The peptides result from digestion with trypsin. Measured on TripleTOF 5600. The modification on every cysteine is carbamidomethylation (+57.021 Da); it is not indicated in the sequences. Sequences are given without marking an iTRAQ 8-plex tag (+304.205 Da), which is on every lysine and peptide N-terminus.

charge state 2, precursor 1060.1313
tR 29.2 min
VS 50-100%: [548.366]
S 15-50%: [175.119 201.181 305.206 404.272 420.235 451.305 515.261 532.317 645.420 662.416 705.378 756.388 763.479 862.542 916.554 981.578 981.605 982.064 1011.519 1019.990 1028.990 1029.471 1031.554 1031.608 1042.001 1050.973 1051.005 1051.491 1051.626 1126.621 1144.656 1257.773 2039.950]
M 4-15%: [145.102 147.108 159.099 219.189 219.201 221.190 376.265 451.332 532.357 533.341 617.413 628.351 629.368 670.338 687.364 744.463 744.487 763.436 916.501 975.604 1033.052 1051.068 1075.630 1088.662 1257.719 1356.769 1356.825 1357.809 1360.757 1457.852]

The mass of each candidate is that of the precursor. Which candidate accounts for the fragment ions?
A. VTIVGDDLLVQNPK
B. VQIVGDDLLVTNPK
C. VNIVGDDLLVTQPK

Answer: B
b and y ions matched to peaks: 3 for A, 12 for B and 1 for C.

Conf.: 99%
What each peak is: 548.366 [y2], 645.420 [b3], 662.416 [y3], 744.487 [b4], 862.542 [y5], 916.554 [b6], 975.604 [y6], 1031.554 [b7], 1051.626 [parent-NH3++], 1126.621 [b8-H2O], 1144.656 [b8], 1257.719 [b9], 1356.825 [b10], 1457.852 [b11]